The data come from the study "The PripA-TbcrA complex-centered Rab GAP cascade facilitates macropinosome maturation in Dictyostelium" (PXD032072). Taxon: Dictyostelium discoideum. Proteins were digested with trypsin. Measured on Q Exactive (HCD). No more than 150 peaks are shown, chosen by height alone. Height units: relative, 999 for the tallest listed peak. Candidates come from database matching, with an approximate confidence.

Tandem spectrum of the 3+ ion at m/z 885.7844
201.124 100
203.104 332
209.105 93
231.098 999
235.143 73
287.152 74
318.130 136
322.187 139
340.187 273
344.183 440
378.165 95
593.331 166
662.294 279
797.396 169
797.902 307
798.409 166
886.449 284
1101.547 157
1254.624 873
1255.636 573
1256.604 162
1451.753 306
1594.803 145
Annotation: 593.331: y5, 1254.624: y11, 797.396: y14²⁺, 231.098: b2, 344.183: b3, 203.104: a2, 340.187: PLE internal, 378.165: YVD internal, 662.294: PSPDHQ internal, 797.902: y14²⁺ 13C, 798.409: y14²⁺ 13C2, 1255.636: y11 13C
Likeliest peptide: TEILYVDLDPLEPSPDHQPYSVK (0.60)